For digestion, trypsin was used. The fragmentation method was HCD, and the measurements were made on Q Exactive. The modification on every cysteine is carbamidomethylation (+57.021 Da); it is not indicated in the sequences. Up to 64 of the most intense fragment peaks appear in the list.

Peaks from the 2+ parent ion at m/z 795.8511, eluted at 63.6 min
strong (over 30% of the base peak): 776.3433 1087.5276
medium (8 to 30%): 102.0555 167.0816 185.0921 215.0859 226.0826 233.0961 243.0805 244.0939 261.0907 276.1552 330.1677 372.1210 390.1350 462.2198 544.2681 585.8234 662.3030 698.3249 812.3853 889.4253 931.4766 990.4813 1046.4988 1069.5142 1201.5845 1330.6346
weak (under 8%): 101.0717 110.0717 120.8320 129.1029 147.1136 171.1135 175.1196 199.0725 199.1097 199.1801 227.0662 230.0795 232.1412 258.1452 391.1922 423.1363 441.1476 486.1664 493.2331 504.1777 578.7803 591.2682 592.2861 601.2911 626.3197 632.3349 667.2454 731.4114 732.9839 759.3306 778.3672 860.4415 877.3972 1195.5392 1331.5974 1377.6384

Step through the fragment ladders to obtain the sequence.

Charge 2+ and m/z 795.8511 put the neutral mass of the precursor at 1589.688 Da.

In the y series, reading runs from the C-terminus and begins at water plus a proton (19.018):
y1 147.1136: +128.0958 = K
y2 276.1552: +129.0416 = E
y 462.2198: +186.0646 = tentatively W, or A + D, or E + G, order unknown
y 591.2682: +129.0484 = E
y 662.3030: +71.0348 = A
y 776.3433: +114.0403 = N
y 889.4253: +113.0820 = L/I
y 990.4813: +101.0560 = T
y 1087.5276: +97.0463 = P
y 1201.5845: +114.0569 = N
y 1330.6346: +129.0501 = E
From the final y ion to the whole peptide (MH+): 260.06 = a stretch of undetermined residues

Start at 1.007 (a proton) and follow the b series from the N-terminus:
b2 261.0907: +260.0834 = tentatively E + M, order unknown
b3 390.1350: +129.0443 = E
b4 504.1777: +114.0427 = N

The steps fix [gap 260.0834]ENPTLNAE[gap 186.0646]EK, where a mass stands for residues that they leave open. I and L are not distinguished.

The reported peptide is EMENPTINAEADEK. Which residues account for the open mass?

The gap of 260.0834 is EM, calculated 260.083.
The gap of 186.0646 is AD, calculated 186.064.
Total: 1589.688 Da calculated, 1589.688 Da from the precursor.

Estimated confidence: 99%
Peaks accounted for: a1 at 102.06, y1-H2O at 129.10, y1 at 147.11, int. PT-CO at 171.11, int. PT at 199.11, int. EN-H2O at 226.08, a2 at 233.10, b2-H2O at 243.08, int. EN at 244.09, y2-H2O at 258.15, b2 at 261.09, y2 at 276.16, b3-H2O at 372.12, b3 at 390.14, y4 at 462.22, b4-H2O at 486.17, b4 at 504.18, y10^2 at 544.27, y5 at 591.27, y11-H2O^2 at 592.29, y11^2 at 601.29, int. PTINAE at 626.32, y6 at 662.30, y7-NH3 at 759.33, y7 at 776.34, y8 at 889.43, y9 at 990.48, y10-H2O at 1069.51, y10 at 1087.53, y11 at 1201.58, y12 at 1330.63